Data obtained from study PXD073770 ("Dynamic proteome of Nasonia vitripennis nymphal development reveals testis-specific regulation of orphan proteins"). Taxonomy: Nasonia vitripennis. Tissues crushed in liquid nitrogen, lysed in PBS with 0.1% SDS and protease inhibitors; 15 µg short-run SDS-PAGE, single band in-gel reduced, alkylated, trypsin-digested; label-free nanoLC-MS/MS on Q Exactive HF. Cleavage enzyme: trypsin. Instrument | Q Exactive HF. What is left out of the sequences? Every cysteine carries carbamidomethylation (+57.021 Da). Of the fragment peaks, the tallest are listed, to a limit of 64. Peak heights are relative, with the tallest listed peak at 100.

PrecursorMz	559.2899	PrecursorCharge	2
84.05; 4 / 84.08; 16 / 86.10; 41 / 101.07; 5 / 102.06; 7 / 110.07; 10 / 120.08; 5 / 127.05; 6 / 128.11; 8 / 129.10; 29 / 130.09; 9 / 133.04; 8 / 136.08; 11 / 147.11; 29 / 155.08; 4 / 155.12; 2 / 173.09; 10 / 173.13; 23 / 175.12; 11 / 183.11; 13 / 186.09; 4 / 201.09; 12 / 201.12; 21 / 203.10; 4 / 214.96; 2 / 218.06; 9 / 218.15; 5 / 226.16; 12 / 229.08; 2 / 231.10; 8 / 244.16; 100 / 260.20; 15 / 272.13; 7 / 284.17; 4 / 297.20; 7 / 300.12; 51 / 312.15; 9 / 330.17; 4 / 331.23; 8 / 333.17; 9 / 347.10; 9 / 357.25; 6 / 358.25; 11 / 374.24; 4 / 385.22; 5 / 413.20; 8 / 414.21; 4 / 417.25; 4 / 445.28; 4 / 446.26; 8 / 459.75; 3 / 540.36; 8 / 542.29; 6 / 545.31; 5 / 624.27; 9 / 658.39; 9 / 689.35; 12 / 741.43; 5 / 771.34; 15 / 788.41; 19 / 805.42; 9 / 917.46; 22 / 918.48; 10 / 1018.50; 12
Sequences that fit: {"VTEVNELADK": "very high, 99%"}
Mods: none | Backbone bonds with an ion: 7 of 9 | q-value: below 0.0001 | Observed mass: 1116.565 Da
What each peak is: 147.11: y1 | 333.17: y3 | 446.26: y4 | 689.35: y6 | 788.41: y7 | 917.46: y8 | 1018.50: y9 | 201.12: b2 | 330.17: b3 | 129.10: y1-H2O | 130.09: y1-NH3 | 183.11: b2-H2O | 312.15: b3-H2O | 173.13: a2 | 84.05: immonium E-H2O | 84.08: immonium K-NH3 | 86.10: immonium L/I | 102.06: immonium E